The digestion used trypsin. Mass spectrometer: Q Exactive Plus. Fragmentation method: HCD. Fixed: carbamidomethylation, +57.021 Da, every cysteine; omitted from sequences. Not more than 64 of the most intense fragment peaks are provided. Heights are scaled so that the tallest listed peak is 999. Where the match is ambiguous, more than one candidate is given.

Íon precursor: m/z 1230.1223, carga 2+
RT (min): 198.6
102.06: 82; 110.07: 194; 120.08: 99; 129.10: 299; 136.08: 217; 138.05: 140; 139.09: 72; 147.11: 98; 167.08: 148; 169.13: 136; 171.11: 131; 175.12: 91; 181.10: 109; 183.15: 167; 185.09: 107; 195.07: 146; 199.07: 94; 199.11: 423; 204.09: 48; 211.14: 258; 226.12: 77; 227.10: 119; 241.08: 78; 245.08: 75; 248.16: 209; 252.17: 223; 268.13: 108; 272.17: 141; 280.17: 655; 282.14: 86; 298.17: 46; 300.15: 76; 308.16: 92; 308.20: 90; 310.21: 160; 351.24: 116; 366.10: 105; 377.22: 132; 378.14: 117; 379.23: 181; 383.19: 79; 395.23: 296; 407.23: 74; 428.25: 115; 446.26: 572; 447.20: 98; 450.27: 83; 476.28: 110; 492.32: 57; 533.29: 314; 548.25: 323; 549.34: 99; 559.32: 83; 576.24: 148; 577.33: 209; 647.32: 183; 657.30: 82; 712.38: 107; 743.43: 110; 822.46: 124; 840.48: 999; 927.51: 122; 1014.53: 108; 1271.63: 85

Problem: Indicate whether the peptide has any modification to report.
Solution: Yes, record phosphorylation on S3.

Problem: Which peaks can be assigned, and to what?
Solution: {"immonium E": 102.06, "y1-H2O": 129.10, "y1": 147.11, "a2": 171.11, "b2-H2O": 181.10, "b2": 199.11, "y2": 248.16, "b3-H3PO4": 268.13, "int(PLS-H2O)": 280.17, "int(SPP)": 282.14, "int(PLS)": 298.17, "int(LEG)": 300.15, "int(PPL)": 308.20, "int(PLV)": 310.21, "b3": 366.10, "int(S[Phospho]PL)": 378.14, "int(SPPL)": 395.23, "y4-H2O": 428.25, "y4": 446.26, "y5": 533.29, "a5": 548.25, "b5": 576.24, "b6-H3PO4": 577.33, "b6-H2O": 657.30, "y7": 743.43, "y8-H2O": 822.46, "y8": 840.48, "y9": 927.51}

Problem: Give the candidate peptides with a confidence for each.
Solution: TPS[Phospho]PLVLEGTIEQSSPPLSPTTK
Reliability: probable, 90%
Also possible: T[Phospho]PSPLVLEGTIEQSSPPLSPTTK (unlikely, 5%)
The fragments leave the site open.

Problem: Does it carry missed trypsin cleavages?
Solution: None present.

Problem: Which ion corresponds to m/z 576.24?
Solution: That peak, m/z 576.24, is b5: the first 5 residues (TPSPL), charge 1+.